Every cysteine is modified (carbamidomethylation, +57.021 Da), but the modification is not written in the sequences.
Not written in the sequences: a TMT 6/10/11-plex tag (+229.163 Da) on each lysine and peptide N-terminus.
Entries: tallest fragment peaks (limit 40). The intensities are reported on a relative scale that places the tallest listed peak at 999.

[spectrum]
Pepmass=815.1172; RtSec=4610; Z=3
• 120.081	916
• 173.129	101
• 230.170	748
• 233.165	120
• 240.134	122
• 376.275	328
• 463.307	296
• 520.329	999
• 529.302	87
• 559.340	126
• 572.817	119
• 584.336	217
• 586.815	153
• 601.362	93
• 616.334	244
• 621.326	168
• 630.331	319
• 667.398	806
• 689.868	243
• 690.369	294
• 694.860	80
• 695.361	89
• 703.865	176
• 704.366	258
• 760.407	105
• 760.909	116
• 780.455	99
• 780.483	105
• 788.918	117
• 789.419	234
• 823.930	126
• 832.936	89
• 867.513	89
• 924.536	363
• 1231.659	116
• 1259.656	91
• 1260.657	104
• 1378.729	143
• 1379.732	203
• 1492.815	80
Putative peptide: SQRPVSNSSSFLGSLFGSK
Reliability: very strong
Calculated monoisotopic mass: 2442.3273 Da
Bond coverage: 12 of 18
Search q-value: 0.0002
Source protein: IQ motif and SEC7 domain-containing protein 2 (Iqsec2, Q5DU25)
Protein's organism: Mus musculus
Residues the ladder does not order: S1-R3, P4-V5, S6-S9
Marked peaks:
120.081,Imm-F
230.170,whole tag
376.275,y1
463.307,y2
520.329,y3
584.336,b3-17
586.815,b9^2
601.362,b3
621.326,b10-18^2
630.331,b10^2
667.398,y4
694.860,b11-18^2
695.361,b11-18^2 13C
703.865,b11^2
704.366,b11^2 13C
760.407,b12^2
760.909,b12^2 13C
780.455,b5-17
780.483,y5
788.918,b13^2
823.930,y14^2
867.513,y6
924.536,y7
1231.659,a10
1259.656,b10
1260.657,b10 13C

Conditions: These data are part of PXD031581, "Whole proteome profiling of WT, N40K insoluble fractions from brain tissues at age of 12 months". Taxonomy: Mus musculus. The sample: run type: fraction series; material: hippocampus; time: 12 months of age; extract: RIPA-insoluble fraction (8 M urea, 2% SDS); tmt mix: wild type and N40K transgenic; fraction: 36. Protein digestion was performed with trypsin. Recorded with HCD fragmentation (instrument: Q Exactive HF).